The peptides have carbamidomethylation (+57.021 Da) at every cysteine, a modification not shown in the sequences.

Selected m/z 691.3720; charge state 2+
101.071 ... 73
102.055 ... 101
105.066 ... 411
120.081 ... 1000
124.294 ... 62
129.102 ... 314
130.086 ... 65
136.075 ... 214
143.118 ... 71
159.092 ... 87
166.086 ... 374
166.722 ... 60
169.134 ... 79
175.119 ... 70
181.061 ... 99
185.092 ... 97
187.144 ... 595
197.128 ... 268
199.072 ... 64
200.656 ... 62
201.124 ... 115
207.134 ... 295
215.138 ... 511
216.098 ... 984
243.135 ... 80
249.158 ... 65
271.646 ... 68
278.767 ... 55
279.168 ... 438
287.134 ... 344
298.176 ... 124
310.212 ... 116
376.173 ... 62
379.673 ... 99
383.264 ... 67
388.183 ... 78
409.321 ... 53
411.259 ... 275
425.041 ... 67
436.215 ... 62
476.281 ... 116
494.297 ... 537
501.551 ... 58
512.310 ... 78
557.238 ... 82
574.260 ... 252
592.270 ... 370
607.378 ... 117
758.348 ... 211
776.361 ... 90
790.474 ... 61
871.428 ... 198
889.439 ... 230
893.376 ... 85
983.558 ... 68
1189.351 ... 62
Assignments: [(166.09, "y1 +F"), (279.17, "y2 +I"), (790.47, "y7"), (216.10, "b2 +SQ"), (287.13, "b3 +A"), (388.18, "b4 +T"), (592.27, "b6 +GF"), (776.36, "b8 +PS"), (889.44, "b9 +L"), (199.07, "b2-NH3"), (574.26, "b6-H2O"), (758.35, "b8-H2O"), (871.43, "b9-H2O"), (185.09, "int. PS"), (187.14, "int. IT-CO"), (197.13, "int. IT-H2O"), (201.12, "int. SL"), (215.14, "int. IT"), (298.18, "int. PSL"), (411.26, "int. PSLI"), (512.31, "int. PSLIT"), (101.07, "immonium Q"), (120.08, "immonium F")]
Proposed sequence: SQATGFPSLITIF
Match probability: 0.99
Modifications: none
Formula: C65H100N14O19
Matched intensity: 64%
Backbone bonds with an ion: 8 of 12
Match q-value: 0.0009
Neutral mass: 1380.729 Da
Residues whose order the peaks leave open: S1-Q2, G5-F6, P7-S8, I10-T11

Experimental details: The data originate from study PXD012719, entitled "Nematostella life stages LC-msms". The sample material stems from Nematostella vectensis. The protease used was trypsin. Instrument for these spectra: Q Exactive. The peak lists were processed by MaxQuant, which moves fragments of known charge to their 1+ m/z.